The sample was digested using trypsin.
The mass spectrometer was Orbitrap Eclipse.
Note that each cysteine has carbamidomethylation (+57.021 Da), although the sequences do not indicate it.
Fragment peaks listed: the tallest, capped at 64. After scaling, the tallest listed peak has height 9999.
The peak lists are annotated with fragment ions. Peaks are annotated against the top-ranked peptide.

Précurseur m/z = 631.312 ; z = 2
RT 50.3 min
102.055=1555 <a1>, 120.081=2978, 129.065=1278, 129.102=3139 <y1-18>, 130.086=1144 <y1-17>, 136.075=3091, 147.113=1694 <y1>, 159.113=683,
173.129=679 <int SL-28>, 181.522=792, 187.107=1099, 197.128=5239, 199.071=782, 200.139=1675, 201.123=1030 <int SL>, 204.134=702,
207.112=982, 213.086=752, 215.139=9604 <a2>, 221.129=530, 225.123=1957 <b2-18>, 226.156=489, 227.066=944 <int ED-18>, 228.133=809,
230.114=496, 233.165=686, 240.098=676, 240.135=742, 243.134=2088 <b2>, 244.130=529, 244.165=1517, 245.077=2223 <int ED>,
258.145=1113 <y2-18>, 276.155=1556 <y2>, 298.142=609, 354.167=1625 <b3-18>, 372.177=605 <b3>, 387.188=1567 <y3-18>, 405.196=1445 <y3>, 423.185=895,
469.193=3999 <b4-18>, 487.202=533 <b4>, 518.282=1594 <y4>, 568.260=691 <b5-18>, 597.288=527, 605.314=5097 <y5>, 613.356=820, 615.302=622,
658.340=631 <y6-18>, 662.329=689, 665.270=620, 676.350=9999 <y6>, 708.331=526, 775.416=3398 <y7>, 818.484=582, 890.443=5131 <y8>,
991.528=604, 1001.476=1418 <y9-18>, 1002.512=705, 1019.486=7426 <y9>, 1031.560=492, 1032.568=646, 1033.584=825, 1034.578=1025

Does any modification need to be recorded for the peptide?
Nope.

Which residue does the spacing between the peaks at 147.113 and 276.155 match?
That is a gap of 129.042, so it matches glutamate (E) (residue mass 129.043).

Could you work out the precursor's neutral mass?
That works out to 1260.609 Da: (m/z − 1.00728) × 2.

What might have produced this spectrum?
- EIEDVASLEEK (0.99)

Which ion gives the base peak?
m/z 676.350 represents y6, namely the last 6 residues (ASLEEK), charge 1+.

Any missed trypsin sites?
Zero missed sites.